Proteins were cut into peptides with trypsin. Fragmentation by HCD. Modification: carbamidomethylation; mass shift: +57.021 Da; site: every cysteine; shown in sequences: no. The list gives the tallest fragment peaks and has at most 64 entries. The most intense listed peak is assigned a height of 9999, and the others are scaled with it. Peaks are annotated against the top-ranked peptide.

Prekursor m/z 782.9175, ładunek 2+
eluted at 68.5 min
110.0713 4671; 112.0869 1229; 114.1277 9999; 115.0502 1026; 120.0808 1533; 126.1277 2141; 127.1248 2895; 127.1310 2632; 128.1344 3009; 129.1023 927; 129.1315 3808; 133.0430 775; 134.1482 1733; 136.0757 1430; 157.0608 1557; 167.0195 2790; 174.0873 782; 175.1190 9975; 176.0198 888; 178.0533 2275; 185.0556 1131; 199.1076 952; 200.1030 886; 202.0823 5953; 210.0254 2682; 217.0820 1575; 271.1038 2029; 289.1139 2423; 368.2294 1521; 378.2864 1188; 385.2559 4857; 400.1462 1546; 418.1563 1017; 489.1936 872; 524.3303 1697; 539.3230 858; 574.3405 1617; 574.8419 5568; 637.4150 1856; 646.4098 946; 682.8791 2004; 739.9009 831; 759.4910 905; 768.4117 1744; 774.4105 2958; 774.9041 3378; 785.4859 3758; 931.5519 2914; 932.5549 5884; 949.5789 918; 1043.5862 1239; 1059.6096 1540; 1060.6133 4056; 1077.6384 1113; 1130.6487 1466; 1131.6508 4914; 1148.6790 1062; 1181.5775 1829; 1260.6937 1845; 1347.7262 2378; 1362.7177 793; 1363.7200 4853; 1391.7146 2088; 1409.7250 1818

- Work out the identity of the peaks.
    112.09 imm(R-NH3)
  120.08 imm(F)
  174.09 a2
  175.12 y1
  185.06 b2-NH3
  202.08 b2
  271.10 b3-H2O
  289.11 b3
  368.23 y3-NH3
  385.26 y3
  400.15 b4-H2O
  418.16 b4
  489.19 b5
  524.33 y4-NH3
  574.34 y9²⁺
  637.42 y5-NH3
  931.55 y7-NH3
  1059.61 y8-NH3
  1130.65 y9-NH3

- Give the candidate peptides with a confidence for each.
  - SNSEAQFFLRPLR (very strong, 99%)